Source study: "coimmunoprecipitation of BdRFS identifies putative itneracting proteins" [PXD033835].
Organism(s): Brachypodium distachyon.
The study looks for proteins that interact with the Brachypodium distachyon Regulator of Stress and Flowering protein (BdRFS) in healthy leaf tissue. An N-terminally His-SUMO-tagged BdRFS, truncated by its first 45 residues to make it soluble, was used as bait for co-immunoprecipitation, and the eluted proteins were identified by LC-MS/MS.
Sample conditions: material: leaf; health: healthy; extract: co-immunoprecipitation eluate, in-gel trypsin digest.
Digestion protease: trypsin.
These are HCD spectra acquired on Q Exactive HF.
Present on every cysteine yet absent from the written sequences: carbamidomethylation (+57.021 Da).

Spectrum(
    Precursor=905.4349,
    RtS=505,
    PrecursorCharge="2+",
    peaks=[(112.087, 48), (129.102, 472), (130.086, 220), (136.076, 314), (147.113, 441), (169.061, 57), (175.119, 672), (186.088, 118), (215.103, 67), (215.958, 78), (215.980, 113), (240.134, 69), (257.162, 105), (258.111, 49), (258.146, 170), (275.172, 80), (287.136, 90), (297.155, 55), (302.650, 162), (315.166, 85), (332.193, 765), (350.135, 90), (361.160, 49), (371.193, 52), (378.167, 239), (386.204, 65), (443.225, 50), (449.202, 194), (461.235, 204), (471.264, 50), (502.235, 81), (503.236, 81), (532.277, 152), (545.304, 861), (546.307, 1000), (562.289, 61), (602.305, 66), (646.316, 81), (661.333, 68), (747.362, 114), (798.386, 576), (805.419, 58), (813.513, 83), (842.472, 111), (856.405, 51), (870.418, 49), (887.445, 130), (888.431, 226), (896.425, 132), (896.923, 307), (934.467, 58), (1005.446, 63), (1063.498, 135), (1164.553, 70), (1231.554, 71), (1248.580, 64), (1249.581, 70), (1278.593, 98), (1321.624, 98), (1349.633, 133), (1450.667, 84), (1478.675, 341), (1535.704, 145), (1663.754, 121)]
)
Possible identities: {"VDYAISREETNAEGQK": "99%"}
Molecular formula: C75H120N22O30; Monoisotopic mass: 1808.8541 Da; Error: +0.6 ppm; Share of listed intensity explained: 60%; Bonds covered: 13 of 15; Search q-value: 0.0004; Species: Brachypodium distachyon; Observed mass: 1808.855 Da; Residues the ladder does not order: V1-D2, S6-R7
Peaks accounted for:
- 112.087: immonium R-17
- 129.102: y1-18
- 130.086: y1-17
- 136.076: immonium Y
- 147.113: y1
- 186.088: internal NA
- 215.103: b2
- 257.162: y2-18
- 258.146: y2-17
- 275.172: y2
- 287.136: internal TNA
- 315.166: y3-17
- 332.193: y3
- 350.135: internal DYA
- 378.167: b3
- 443.225: y4-18
- 449.202: b4
- 461.235: y4
- 532.277: y5
- 562.289: b5
- 646.316: y6
- 747.362: y7
- 798.386: y14^2+
- 805.419: b7
- 896.425: precursor-18^2+
- 896.923: precursor-17^2+
- 934.467: b8
- 1005.446: y9
- 1063.498: b9
- 1164.553: b10
- 1231.554: y11-17
- 1248.580: y11
- 1249.581: y11 iso1
- 1278.593: b11
- 1349.633: b12
- 1478.675: b13
- 1535.704: b14
- 1663.754: b15